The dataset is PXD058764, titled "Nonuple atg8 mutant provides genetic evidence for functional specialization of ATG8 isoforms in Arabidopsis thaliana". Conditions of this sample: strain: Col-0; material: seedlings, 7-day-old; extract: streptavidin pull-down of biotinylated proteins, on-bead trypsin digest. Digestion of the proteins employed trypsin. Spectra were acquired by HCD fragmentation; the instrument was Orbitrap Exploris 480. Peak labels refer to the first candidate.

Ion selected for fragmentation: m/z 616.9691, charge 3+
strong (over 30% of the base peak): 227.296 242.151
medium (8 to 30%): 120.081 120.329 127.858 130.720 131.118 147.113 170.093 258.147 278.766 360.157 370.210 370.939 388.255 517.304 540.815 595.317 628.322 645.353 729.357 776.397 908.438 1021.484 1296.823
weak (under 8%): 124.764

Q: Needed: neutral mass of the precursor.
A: Evaluating 3 × (m/z − 1.00728) gives 1847.885 Da.

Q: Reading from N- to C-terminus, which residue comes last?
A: K = lysine.

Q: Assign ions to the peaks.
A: 242.151 b_2 | 120.081 Imm-F | 776.397 y_6 | 1021.484 y_8 | 729.357 b_6 | 370.210 b_3 | 360.157 int(PDF) | 147.113 y_1 | 517.304 y_4 | 388.255 y_3 | 645.353 y_5 | 258.147 y_2-NH3

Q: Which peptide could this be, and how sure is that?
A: LQQPDFVNMMQEIQK (99%)

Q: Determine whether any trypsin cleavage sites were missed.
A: Zero missed sites.